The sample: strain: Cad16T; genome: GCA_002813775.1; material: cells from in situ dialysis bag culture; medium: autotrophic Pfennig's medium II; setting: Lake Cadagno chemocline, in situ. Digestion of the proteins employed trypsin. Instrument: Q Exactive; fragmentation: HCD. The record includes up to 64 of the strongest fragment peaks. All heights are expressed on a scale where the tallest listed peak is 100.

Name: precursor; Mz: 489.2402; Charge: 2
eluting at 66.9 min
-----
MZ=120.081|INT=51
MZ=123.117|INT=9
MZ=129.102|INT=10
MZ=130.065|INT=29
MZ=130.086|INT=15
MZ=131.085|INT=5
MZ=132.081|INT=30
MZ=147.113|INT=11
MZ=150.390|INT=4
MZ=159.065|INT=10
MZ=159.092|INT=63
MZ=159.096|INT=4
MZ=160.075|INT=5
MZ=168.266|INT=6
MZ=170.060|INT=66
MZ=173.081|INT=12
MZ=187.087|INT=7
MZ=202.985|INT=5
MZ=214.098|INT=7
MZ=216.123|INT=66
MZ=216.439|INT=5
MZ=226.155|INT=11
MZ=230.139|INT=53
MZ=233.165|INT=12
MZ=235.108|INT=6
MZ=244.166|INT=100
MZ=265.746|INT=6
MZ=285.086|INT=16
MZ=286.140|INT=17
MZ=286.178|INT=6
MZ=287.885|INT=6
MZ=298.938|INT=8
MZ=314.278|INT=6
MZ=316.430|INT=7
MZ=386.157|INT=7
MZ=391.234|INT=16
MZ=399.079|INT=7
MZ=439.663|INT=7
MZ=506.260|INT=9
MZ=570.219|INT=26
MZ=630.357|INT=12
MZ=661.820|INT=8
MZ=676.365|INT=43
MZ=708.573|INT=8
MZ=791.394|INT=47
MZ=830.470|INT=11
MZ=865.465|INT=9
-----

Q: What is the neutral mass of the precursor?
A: 976.466 Da. Working: subtract the proton mass 1.00728 from the m/z, then multiply by 2.

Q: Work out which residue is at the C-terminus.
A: K, that is, lysine.

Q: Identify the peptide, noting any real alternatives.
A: WDGLDFPK
Reliability: very strong, 99%

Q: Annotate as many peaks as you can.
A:
147.11 y1
244.17 y2
391.23 y3
506.26 y4
676.37 y6
791.39 y7
129.10 y1-H2O
130.09 y1-NH3
226.16 y2-H2O
286.14 internal-DGL
120.08 F immonium
159.09 W immonium

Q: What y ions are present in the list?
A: y1, y2, y3, y4, y6 and y7.

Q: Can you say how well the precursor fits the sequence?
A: The error is +0.4 ppm relative to the theoretical m/z of 489.2400.

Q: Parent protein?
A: Phosphoenolpyruvate carboxykinase [GTP] (pckG, A0A2K8UD43), residues 551 to 558.